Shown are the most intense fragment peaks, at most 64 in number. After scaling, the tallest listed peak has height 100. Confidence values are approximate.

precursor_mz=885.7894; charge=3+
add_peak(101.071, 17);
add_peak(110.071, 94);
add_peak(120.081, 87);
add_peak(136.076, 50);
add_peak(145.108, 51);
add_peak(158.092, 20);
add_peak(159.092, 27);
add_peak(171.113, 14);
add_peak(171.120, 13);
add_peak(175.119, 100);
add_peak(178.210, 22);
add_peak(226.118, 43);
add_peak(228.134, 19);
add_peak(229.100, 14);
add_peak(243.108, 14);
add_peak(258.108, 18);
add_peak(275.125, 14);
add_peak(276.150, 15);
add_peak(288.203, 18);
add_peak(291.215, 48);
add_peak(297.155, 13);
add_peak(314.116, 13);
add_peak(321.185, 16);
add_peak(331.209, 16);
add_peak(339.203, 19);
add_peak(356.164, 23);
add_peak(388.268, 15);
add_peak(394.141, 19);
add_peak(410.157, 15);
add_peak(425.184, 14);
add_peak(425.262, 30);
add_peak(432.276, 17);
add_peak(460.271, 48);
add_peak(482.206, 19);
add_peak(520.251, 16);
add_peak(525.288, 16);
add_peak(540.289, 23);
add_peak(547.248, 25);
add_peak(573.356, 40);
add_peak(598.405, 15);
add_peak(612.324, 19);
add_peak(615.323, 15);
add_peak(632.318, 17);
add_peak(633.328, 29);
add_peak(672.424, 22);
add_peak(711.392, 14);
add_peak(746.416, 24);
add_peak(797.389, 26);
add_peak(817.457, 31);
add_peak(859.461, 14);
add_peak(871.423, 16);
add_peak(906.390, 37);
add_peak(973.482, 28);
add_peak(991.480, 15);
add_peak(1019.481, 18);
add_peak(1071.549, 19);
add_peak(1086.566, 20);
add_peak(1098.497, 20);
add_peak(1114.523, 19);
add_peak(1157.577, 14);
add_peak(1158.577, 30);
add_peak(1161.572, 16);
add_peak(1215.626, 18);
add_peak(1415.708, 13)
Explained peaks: y1 (175.119) | y3 (425.262) | y4 (540.289) | y7 (797.389) | y9 (1098.497) | b1 (276.150) | b3 (460.271) | b4 (573.356) | b5 (672.424) | y1-NH3 (158.092) | a3 (432.276) | int DAA (258.108) | imm(Q) (101.071) | imm(H) (110.071) | imm(W) (159.092) | whole tag (145.108)
Sequence: [+144.1021]-MALLVQELLHHQWDAADDIHR
P(correct): 0.90
Source protein: Steroid receptor RNA activator 1 (Sra1, Q80VJ2); Protein's organism: Mus musculus; Order not shown by the fragments: A2-L3, Q6-Q12, W13-D14, A15-D17, I19-H20

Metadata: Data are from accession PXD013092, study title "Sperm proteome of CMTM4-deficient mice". Taxonomy: Mus musculus. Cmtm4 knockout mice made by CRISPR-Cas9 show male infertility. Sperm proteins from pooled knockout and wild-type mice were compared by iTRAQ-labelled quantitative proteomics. Sample details: material: sperm; itraq mix: Cmtm4 knockout and wild type. The protease here was trypsin. Data acquired on Q Exactive.